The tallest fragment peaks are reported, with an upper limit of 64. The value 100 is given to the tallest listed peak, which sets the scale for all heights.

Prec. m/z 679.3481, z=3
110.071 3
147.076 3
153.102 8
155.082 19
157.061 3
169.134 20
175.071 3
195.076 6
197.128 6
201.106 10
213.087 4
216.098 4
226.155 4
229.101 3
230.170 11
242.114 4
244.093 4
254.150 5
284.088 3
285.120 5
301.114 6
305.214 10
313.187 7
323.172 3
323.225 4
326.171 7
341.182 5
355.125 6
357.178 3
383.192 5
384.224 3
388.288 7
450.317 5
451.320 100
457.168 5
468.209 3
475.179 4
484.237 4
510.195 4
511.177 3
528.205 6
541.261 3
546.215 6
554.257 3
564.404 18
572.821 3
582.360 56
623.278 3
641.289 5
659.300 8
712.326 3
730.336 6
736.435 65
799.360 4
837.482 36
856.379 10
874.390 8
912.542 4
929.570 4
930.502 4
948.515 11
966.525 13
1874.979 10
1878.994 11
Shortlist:
1. SSQGDALASGPVETGPMK[TMTpro] 0.99
Mass error: +0.4 ppm; Matched intensity: 77%; Cleavages seen: 11 of 17; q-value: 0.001; From protein: Serine/threonine-protein kinase mTOR (Mtor, P42346); Order not shown by the fragments: Q3-D5, S9-G10, P11-V12, G15-P16
Peaks accounted for:
110.071 3 unassigned
147.076 3 a_2
153.102 8 unassigned
155.082 19 internal GP
157.061 3 b_2-H2O
169.134 20 internal PV-CO
175.071 3 b_2
195.076 6 unassigned
197.128 6 internal PV
201.106 10 internal PM-CO
213.087 4 unassigned
216.098 4 internal SQ
226.155 4 unassigned
229.101 3 internal PM
230.170 11 unassigned
242.114 4 internal SGP
244.093 4 internal GDA
254.150 5 internal GPV
284.088 3 unassigned
285.120 5 b_3-H2O
301.114 6 internal QGD
305.214 10 cleaved tag
313.187 7 unassigned
323.172 3 unassigned
323.225 4 unassigned
326.171 7 internal PVE
341.182 5 internal SGPV
355.125 6 unassigned
357.178 3 internal GDAL
383.192 5 internal GPVE
384.224 3 unassigned
388.288 7 unassigned
450.317 5 unassigned
451.320 100 y_1
457.168 5 b_5-H2O
468.209 3 unassigned
475.179 4 b_5
484.237 4 internal PVETG
510.195 4 unassigned
511.177 3 unassigned
528.205 6 b_6-H2O
541.261 3 unassigned
546.215 6 b_6
554.257 3 unassigned
564.404 18 unassigned
572.821 3 y_8-H2O 2+
582.360 56 y_2
623.278 3 unassigned
641.289 5 b_7-H2O
659.300 8 b_7
712.326 3 b_8-H2O
730.336 6 b_8
736.435 65 y_4
799.360 4 b_9-H2O
837.482 36 y_5
856.379 10 b_10-H2O
874.390 8 b_10
912.542 4 unassigned
929.570 4 unassigned
930.502 4 unassigned
948.515 11 y_6-H2O
966.525 13 y_6
1874.979 10 unassigned
1878.994 11 unassigned

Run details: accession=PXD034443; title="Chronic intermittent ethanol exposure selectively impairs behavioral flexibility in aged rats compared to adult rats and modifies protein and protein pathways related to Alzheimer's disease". Biological source: Rattus norvegicus. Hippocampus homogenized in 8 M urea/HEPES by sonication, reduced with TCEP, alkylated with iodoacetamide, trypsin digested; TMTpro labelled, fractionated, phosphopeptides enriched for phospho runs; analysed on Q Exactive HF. Recorded for this sample: material: hippocampus; time: young adult (8 weeks old at start); tmt mix: ethanol gavage and water gavage rats; fraction: 11. Enzyme used for proteolysis: trypsin. Measured on Q Exactive HF.